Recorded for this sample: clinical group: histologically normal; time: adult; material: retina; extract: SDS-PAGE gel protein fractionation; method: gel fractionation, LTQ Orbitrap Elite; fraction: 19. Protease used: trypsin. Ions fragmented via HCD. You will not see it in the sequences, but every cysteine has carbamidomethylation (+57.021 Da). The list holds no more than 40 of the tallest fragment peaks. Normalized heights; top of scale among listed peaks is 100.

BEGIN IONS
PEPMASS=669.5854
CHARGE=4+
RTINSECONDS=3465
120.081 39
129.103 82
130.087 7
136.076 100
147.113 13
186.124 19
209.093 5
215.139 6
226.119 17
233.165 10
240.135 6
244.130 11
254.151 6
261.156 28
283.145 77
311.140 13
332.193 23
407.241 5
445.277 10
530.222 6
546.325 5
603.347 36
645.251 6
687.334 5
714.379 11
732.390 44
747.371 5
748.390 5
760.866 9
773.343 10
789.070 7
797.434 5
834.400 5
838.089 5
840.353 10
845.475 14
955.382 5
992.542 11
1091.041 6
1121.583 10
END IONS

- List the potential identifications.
  YFGKNDDDKLTEKEFIEGTLANK
Match confidence: 0.99

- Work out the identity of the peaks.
  y1 = 147.113, y2 = 261.156, y3 = 332.193, y4 = 445.277, y5 = 546.325, y6 = 603.347, y7 = 732.390, y8 = 845.475, y9 = 992.542, y10 = 1121.583, y21+++ = 789.070, y22+++ = 838.089, b2 = 311.140, b7 = 840.353, b8 = 955.382, y1-H2O = 129.103, y1-NH3 = 130.087, y2-NH3 = 244.130, y7-H2O = 714.379, a2 = 283.145, internal-GK = 186.124, internal-LT = 215.139, imm F = 120.081, imm Y = 136.076